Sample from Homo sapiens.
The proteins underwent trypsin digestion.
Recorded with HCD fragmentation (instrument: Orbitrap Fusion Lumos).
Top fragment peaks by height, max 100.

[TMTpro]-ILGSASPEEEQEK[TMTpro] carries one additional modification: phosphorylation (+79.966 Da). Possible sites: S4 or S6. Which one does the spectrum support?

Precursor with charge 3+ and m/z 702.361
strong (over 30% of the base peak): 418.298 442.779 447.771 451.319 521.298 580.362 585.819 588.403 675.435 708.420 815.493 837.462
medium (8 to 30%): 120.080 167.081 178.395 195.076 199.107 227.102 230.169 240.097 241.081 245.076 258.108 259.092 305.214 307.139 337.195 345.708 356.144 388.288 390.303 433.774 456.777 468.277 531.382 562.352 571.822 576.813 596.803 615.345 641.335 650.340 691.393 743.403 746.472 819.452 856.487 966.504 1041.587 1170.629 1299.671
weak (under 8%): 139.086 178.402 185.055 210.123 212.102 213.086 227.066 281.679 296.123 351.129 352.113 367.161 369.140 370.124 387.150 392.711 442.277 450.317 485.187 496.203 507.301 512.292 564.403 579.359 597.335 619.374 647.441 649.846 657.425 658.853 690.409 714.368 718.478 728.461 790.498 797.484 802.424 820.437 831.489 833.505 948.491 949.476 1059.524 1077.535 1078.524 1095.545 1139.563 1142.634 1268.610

There is a fit between b4 at 675.435 and b5 at 746.472 and S6, and none between b4 at 675.435 and b5 at 746.472 and S4. The modified residue is S6: [TMTpro]-ILGSAS[Phospho]PEEEQEK[TMTpro].

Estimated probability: 0.99
Peak identities: 199.107 -> internal PE-CO | 227.102 -> internal PE | 240.097 -> internal EQ-H2O | 241.081 -> internal EE-H2O | 258.108 -> internal EQ | 259.092 -> internal EE | 281.679 -> y2-H2O²⁺ | 305.214 -> whole tag | 345.708 -> y3-H2O²⁺ | 356.144 -> internal PEE | 369.140 -> internal EEQ-H2O | 387.150 -> internal EEQ | 390.303 -> a1 | 418.298 -> b1 | 451.319 -> y1 | 485.187 -> internal PEEE | 531.382 -> b2 | 562.352 -> y2-H2O | 580.362 -> y2 | 588.403 -> b3 | 596.803 -> y7²⁺ | 647.441 -> a4 | 657.425 -> b4-H2O | 675.435 -> b4 | 690.409 -> y3-H2O | 691.393 -> y3-NH3 | 708.420 -> y3 | 718.478 -> a5 | 728.461 -> b5-H2O | 746.472 -> b5 | 815.493 -> b6-H3PO4 | 819.452 -> y4-H2O | 820.437 -> y4-NH3 | 837.462 -> y4 | 948.491 -> y5-H2O | 949.476 -> y5-NH3 | 966.504 -> y5 | 1041.587 -> b8-H3PO4 | 1077.535 -> y6-H2O | 1078.524 -> y6-NH3 | 1095.545 -> y6 | 1139.563 -> b8 | 1170.629 -> b9-H3PO4 | 1268.610 -> b9 | 1299.671 -> b10-H3PO4